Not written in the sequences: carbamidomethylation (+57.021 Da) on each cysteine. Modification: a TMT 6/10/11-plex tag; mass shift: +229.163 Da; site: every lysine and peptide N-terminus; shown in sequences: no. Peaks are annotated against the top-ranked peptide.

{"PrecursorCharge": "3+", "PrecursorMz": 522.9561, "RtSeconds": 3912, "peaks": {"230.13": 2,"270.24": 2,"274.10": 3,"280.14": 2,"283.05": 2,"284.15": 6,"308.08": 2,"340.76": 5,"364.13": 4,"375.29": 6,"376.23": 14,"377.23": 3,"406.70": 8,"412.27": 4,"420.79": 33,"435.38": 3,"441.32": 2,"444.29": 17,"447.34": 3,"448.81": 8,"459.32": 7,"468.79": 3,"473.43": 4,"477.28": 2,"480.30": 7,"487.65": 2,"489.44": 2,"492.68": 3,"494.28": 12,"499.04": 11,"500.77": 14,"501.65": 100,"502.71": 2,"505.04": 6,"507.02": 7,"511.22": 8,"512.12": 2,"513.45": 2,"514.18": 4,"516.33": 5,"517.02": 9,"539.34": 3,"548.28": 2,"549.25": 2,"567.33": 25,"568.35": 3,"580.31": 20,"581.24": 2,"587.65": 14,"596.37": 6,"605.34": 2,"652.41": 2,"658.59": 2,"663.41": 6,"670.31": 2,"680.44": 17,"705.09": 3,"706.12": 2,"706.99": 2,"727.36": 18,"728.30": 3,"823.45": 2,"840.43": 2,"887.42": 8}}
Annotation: 376.23 y1 +K; 580.31 y3 +GM[Oxidation]; 727.36 y4 +F; 887.42 y5 +C; 444.29 y5(2+); 500.77 y6(2+) +I; 567.33 b3 +ISH; 284.15 b3(2+); 680.44 b4 +I; 340.76 b4(2+); 840.43 b5 +C; 420.79 b5(2+); 494.28 b6(2+) +F; 596.37 b8(2+) +GM[Oxidation]; 539.34 a3; 517.02 parent-H2O(3+); 377.23 y1 M+1; 568.35 b3 M+1; 581.24 y3 M+1; 728.30 y4 M+1
Possible identities: {"ISHICFGM[Oxidation]K": "99%"}
Modifications: oxidation on M8
Precursor mass error: +0.1 ppm
Share of listed intensity explained: 45%
Cleavages seen: 5 of 8
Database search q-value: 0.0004
Order not fixed by the main ion series: I1-H3, G7-M8

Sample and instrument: The sample originates from Homo sapiens. The sample: run type: fraction series; strain: Jurkat; material: cells; health: T-cell acute lymphoblastic leukemia cell line; time: 4 hours; tmt channels: vehicle (DMSO) x3, ALV1 1 µM, ALV2 1 µM; fraction: 2. Enzyme used for proteolysis: trypsin. The mass spectrometer used was Orbitrap Fusion Lumos, with CID as the fragmentation method. The fragment scans are low resolution (about ±0.5 m/z).